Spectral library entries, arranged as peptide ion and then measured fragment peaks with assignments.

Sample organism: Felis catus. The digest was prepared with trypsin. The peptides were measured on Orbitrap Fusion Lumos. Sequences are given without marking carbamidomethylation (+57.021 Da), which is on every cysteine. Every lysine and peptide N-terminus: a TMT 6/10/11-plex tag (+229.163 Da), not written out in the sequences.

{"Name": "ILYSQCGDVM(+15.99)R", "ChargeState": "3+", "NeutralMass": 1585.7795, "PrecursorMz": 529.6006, "peak_list": [[101.071, 8, "Imm-Q"], [105.066, 2], [107.049, 3], [110.071, 4], [116.016, 3], [133.043, 10, "Imm-C(cam)"], [136.075, 37, "Imm-Y"], [158.092, 2, "y(1)-NH3"], [173.149, 2], [175.118, 18, "y(1)"], [181.060, 3], [188.159, 3], [198.086, 4, "int(SQ-H2O)"], [216.097, 6, "int(SQ)"], [216.121, 2], [230.169, 38, "cleaved tag"], [233.092, 2], [241.128, 3], [258.155, 5, "y(2)-CH4SO"], [271.175, 3], [287.192, 2], [301.207, 6], [315.258, 21, "a(1)"], [322.154, 4, "y(2)"], [333.085, 4, "int(CGD)"], [342.196, 3], [343.253, 51, "b(1)"], [344.714, 2], [353.228, 7], [356.191, 3], [357.223, 18, "y(3)-CH4SO"], [367.228, 2], [376.275, 11], [377.153, 2, "y(6)++"], [392.182, 2], [400.178, 3], [400.275, 6], [408.743, 4], [416.231, 3], [421.222, 13, "y(3)"], [428.342, 5, "a(2)"], [432.179, 3, "y(7)-H2O++"], [447.312, 4], [455.331, 2], [456.337, 100, "b(2)"], [472.251, 8, "y(4)-CH4SO"], [473.327, 15], [496.587, 5], [501.324, 7], [502.248, 2], [514.361, 3], [517.920, 3], [520.326, 2], [520.847, 4], [536.248, 6, "y(4)"], [544.289, 2], [544.363, 3], [575.259, 2, "y(5)-H2O"], [582.379, 5], [584.394, 7], [585.398, 11], [591.405, 8, "a(3)"], [593.269, 35, "y(5)"], [601.385, 12, "b(3)-H2O"], [602.388, 14], [612.389, 2], [618.397, 2], [619.400, 64, "b(3)"], [657.375, 6], [662.324, 4], [672.276, 3], [672.468, 2], [678.437, 5, "a(4)"], [683.428, 2], [688.420, 24, "b(4)-H2O"], [689.301, 54, "y(6)-CH4SO"], [705.444, 5], [706.431, 29, "b(4)"], [714.470, 5], [715.406, 13], [715.473, 14], [723.457, 8], [753.298, 22, "y(6)"], [770.458, 9], [800.332, 9], [806.492, 5, "a(5)"], [816.478, 7, "b(5)-H2O"], [817.358, 5, "y(7)-CH4SO"], [827.552, 4], [834.488, 13, "b(5)"], [864.329, 5, "y(7)-NH3"], [869.353, 2], [882.573, 2], [883.547, 5], [899.590, 12], [900.590, 20], [902.600, 11], [903.518, 2], [904.388, 3, "y(8)-CH4SO"], [933.353, 2]]}
Probability correct: 0.99

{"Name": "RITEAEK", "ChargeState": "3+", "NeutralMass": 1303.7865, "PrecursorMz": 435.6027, "peak_list": [[102.055, 25, "Imm-E"], [110.071, 32], [112.086, 4, "Imm-R-NH3"], [136.075, 9], [158.092, 5], [175.118, 25], [193.639, 22, "b(1)++"], [206.659, 25], [219.146, 5], [221.159, 5], [227.670, 10], [230.170, 65, "cleaved tag"], [236.183, 5], [244.157, 12, "y(2)-H2O++"], [247.196, 4], [248.180, 8], [262.175, 6], [269.681, 6], [275.125, 5], [278.194, 6], [283.186, 9], [286.707, 5], [291.699, 6, "b(3)-H2O++"], [292.191, 9, "b(3)-NH3++"], [300.704, 6, "b(3)++"], [329.216, 6], [335.229, 5], [343.213, 5], [344.249, 11], [347.708, 4], [351.228, 47], [365.226, 29, "b(4)++"], [369.244, 22], [372.860, 4], [376.275, 100, "y(1)"], [386.270, 10, "b(1)"], [386.747, 12], [400.275, 6], [400.744, 10, "b(5)++"], [403.738, 17], [409.751, 6], [420.927, 33], [429.599, 26, "prec-H2O+++"], [451.268, 18], [454.333, 11], [465.265, 24, "b(6)++"], [473.329, 4], [474.271, 74], [482.255, 6], [482.328, 32, "b(2)-NH3"], [487.306, 16, "y(2)-H2O"], [494.279, 4], [505.318, 69, "y(2)"], [529.317, 9], [529.805, 7], [532.364, 5], [538.318, 25], [539.348, 9], [551.823, 5], [552.327, 5], [558.341, 5, "y(3)-H2O"], [559.323, 4, "y(3)-NH3"], [564.830, 4], [565.325, 16], [565.366, 14], [565.826, 16], [573.836, 50], [574.336, 81], [576.354, 75, "y(3)"], [583.375, 39, "b(3)-NH3"], [590.339, 5], [595.330, 4], [596.330, 14], [600.402, 5, "b(3)"], [602.847, 6], [604.853, 6], [668.392, 5], [684.423, 9], [687.386, 13, "y(4)-H2O"], [694.405, 6], [701.449, 5, "a(4)"], [705.397, 18, "y(4)"], [712.416, 42, "b(4)-NH3"], [713.388, 12], [729.444, 15, "b(4)"], [772.485, 5, "a(5)"], [783.454, 20, "b(5)-NH3"], [800.481, 10, "b(5)"], [806.443, 14, "y(5)"], [901.526, 17, "a(6)"], [912.497, 9, "b(6)-NH3"], [919.524, 9, "y(6)"], [929.521, 16, "b(6)"], [946.546, 6], [947.532, 9], [988.540, 6], [990.539, 10], [992.539, 8], [994.558, 9], [996.555, 7]]}
Probability correct: 0.99